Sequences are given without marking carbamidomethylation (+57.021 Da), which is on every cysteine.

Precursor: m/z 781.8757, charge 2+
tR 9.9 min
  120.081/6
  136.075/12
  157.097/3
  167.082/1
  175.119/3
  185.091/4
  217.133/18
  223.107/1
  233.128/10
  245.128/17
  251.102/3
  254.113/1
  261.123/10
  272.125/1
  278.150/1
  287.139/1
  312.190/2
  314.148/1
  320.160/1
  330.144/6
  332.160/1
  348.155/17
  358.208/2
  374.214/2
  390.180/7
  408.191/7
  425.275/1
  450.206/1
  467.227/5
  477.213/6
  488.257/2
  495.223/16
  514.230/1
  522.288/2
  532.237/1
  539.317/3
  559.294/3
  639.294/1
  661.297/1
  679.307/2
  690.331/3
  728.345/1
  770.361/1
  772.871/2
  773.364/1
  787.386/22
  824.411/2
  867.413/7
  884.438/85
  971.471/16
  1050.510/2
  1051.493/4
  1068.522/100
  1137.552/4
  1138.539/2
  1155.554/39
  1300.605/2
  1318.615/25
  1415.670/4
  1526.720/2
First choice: FPYSPSPPMANGAAR
P(correct): 0.99
Lower-ranked matches: none found
Mods: none
Calculated mass: 1561.7347 Da
Matched intensity: 95%
Cleavages seen: 12 of 14
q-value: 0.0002
Precursor neutral mass: 1561.737 Da
Fragment ions: immonium F at 120.081, immonium Y at 136.075, SP-CO internal at 157.097, SP-H2O internal at 167.082, y1 at 175.119, SP internal at 185.091, a2 at 217.133, YS-CO internal at 223.107, PY-CO internal at 233.128, b2 at 245.128, YS internal at 251.102, SPS-H2O internal at 254.113, PY internal at 261.123, SPS internal at 272.125, PYS-H2O internal at 330.144, PYS internal at 348.155, y4 at 374.214, b3-H2O at 390.180, b3 at 408.191, a4 at 467.227, b4-H2O at 477.213, y5 at 488.257, b4 at 495.223, PYSPS internal at 532.237, y6 at 559.294, b6-H2O at 661.297, b6 at 679.307, y7 at 690.331, y8-NH3 at 770.361, prec-H2O++ at 772.871, prec-NH3++ at 773.364, y8 at 787.386, y9-NH3 at 867.413, y9 at 884.438, y10 at 971.471, y11-H2O at 1050.510, y11-NH3 at 1051.493, y11 at 1068.522, y12-H2O at 1137.552, y12 at 1155.554, y13-H2O at 1300.605, y13 at 1318.615, y14 at 1415.670

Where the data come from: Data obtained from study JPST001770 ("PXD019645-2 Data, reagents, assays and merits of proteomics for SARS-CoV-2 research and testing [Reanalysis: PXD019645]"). Peptides were produced with trypsin as the protease. Spectra from Orbitrap Fusion Lumos.